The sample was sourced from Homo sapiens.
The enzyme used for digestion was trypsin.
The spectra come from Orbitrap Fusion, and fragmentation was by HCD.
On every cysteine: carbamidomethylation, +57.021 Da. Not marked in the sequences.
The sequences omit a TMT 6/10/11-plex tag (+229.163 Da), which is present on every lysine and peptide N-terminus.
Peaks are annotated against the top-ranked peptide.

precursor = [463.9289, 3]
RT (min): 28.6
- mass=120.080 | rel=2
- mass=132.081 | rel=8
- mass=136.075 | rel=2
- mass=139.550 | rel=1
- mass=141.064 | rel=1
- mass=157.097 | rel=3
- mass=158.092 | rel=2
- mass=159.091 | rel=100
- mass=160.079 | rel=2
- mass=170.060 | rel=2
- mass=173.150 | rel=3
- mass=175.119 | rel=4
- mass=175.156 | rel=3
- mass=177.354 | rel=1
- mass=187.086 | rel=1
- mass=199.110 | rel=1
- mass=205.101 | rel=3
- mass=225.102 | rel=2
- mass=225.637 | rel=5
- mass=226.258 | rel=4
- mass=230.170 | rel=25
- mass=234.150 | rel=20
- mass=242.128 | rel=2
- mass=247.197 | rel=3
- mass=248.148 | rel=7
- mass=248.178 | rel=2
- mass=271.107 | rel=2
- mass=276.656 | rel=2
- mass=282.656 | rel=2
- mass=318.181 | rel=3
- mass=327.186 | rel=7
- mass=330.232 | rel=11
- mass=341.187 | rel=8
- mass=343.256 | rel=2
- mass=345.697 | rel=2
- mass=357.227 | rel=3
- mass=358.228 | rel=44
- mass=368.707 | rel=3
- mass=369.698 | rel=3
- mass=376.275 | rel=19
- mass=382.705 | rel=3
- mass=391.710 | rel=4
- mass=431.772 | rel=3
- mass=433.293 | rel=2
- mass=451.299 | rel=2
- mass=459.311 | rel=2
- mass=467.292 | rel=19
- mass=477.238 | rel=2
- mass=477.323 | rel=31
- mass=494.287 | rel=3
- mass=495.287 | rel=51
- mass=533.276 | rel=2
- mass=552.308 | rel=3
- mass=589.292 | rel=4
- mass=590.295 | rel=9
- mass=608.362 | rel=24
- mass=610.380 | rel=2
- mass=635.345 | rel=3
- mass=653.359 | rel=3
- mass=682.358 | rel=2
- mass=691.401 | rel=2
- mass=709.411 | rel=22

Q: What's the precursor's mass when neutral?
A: Result 1388.765 Da; calc: (m/z − 1.00728) × 3.

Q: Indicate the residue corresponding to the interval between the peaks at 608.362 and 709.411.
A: With a residue mass of 101.048, threonine (T) matches the gap of 101.049.

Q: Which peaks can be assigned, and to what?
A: y1 = 376.275; y2 = 477.323; y3 = 608.362; y4 = 709.411; b1 = 358.228; b2 = 495.287; b2++ = 248.148; b3++ = 341.187; b4++ = 391.710; y2-H2O = 459.311; y4-H2O = 691.401; b4-H2O++ = 382.705; a1 = 330.232; a2 = 467.292; imm(W) = 159.091; tag ion = 230.170

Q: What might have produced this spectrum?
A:
1. QHWTMTK [99%]

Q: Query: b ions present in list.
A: b1, b2, b3 and b4.

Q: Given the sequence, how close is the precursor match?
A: The mass error is +0.6 ppm, as the calculated m/z is 463.9286.